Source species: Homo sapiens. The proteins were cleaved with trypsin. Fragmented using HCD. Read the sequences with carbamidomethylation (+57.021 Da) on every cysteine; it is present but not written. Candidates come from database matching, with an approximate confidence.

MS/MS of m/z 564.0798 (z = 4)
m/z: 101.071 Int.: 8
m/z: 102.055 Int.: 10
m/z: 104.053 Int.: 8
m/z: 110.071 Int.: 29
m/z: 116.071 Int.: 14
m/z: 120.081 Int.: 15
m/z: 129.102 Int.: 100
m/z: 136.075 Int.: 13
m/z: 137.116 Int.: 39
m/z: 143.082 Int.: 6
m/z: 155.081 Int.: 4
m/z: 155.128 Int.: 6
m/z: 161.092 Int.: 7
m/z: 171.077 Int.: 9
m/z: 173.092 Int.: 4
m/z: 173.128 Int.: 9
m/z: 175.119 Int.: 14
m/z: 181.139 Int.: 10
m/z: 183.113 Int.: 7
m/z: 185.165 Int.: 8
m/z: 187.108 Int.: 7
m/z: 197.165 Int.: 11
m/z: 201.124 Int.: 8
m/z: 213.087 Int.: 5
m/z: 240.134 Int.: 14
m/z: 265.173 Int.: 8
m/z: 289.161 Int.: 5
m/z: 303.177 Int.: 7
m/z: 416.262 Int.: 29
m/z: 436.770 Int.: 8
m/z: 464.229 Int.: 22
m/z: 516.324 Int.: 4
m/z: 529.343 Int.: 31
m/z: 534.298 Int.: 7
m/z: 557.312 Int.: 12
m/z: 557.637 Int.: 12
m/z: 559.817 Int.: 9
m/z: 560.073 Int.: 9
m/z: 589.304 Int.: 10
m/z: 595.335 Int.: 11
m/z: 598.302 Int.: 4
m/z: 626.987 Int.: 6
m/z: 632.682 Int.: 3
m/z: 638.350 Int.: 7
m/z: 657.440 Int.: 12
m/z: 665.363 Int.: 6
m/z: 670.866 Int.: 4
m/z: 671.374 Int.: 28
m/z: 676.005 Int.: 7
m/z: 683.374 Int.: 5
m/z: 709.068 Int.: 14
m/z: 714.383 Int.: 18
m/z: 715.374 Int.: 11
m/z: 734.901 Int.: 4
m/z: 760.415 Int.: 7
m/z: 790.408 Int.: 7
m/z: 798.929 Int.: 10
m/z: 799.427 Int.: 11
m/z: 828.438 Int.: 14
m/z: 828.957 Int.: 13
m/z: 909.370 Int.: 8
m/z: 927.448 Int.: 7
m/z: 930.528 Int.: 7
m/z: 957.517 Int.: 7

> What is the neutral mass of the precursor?
It comes to 2252.290 Da, via (m/z − 1.00728) × 4.

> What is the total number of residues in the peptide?
Peptide length = 18 residues.

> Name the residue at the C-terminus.
Arginine (R).

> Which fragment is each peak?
[(529.343, "y4"), (416.262, "y3"), (110.071, "imm H"), (671.374, "y16+++"), (120.081, "imm F"), (709.068, "y17+++"), (175.119, "y1"), (657.440, "y5"), (799.427, "b13++ M+1"), (595.335, "y14+++"), (798.929, "b13++"), (102.055, "imm E"), (560.073, "precursor-NH3++++ M+1"), (559.817, "precursor-NH3++++"), (101.071, "imm Q"), (436.770, "y7++"), (265.173, "y4++"), (303.177, "y2"), (638.350, "y15+++"), (790.408, "b13-NH3++"), (734.901, "b12++")]

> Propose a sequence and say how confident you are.
KIVEKHFRDVESQKILQR
Confidence in the match: very strong
Alternatives: -

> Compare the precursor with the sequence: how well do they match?
The m/z should be 564.0761 in theory, so the error is +6.5 ppm.

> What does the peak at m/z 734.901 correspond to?
What appears at m/z 734.901 is b12++, namely the first 12 residues (KIVEKHFRDVES), charge 2+.

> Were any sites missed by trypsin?
Total missed: 4 (after K1, K5, R8 and K14).